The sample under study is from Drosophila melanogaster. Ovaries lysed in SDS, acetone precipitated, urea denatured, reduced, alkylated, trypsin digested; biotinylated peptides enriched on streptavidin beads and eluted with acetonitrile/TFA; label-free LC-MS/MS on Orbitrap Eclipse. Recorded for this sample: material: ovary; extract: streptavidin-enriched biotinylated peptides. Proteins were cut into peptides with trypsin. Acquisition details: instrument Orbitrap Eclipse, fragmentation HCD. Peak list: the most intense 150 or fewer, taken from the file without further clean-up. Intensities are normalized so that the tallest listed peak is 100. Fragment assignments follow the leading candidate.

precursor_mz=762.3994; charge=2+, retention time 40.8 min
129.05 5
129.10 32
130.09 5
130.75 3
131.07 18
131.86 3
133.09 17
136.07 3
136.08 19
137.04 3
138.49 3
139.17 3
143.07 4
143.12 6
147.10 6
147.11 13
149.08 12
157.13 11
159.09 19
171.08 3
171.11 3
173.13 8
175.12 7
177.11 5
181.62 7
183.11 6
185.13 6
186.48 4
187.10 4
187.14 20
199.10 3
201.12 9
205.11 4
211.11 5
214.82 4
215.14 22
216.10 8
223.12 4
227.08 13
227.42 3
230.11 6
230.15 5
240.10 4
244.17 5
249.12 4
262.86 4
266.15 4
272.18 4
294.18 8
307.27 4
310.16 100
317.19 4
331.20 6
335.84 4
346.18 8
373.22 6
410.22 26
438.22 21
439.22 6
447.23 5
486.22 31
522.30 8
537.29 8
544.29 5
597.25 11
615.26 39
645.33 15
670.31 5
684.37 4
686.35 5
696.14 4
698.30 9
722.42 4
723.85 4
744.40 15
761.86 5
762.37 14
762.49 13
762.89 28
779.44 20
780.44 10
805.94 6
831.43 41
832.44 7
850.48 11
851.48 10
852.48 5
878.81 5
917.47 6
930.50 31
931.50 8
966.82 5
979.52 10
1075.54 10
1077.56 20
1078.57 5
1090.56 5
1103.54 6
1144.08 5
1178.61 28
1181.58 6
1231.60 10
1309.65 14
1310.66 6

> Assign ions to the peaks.
175.12,y1 +R
373.22,y3 +PT
544.29,y5 +GN
645.33,y6 +T
744.40,y7 +V
831.43,y8 +S
930.50,y9 +V
1077.56,y10 +F
1178.61,y11 +T
1309.65,y12 +M
215.14,b2 +TL
346.18,b3 +M
447.23,b4 +T
1231.60,b12-NH3
187.14,a2
832.44,y8 13C
931.50,y9 13C
1078.57,y10 13C
1310.66,y12 13C

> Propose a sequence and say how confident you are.
TLMTFVSVTGNPTR
Probability correct: 0.99
Could also be: none close